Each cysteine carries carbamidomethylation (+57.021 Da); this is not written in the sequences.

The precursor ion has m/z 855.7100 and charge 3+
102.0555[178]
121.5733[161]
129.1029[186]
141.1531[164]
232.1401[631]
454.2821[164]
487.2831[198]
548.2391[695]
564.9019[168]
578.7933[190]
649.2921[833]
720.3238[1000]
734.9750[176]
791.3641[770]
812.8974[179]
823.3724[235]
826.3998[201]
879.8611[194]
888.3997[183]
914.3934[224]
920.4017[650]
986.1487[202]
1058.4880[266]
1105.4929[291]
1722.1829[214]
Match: KTSGLGQEQEEGSEGQEAATGSGDGR
Probability: 90%
Runners-up: none found
Calculated mass: 2564.1223 Da
Mass error: -5.5 ppm
Backbone bonds with an ion: 8 of 25
Neutral mass: 2564.108 Da
What each peak is: 102.0555: E immonium, 232.1401: y2, 487.2831: b5, 548.2391: y6, 649.2921: y7, 720.3238: y8, 791.3641: y9, 823.3724: b16^2, 914.3934: b18-H2O^2, 920.4017: y10, 1105.4929: y12

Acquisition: Sample organism: Homo sapiens. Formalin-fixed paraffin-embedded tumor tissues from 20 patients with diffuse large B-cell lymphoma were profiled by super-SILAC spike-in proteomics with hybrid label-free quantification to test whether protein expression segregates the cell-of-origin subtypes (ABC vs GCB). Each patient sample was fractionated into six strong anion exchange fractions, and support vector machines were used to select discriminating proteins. Sample conditions: material: formalin-fixed paraffin-embedded tumor tissue; clinical group: diffuse large B-cell lymphoma; mixed: patient tumor and super-SILAC cell line standard; extract: tryptic peptides, strong anion exchange fractionation. Proteins were digested with trypsin. Fragmentation method: HCD.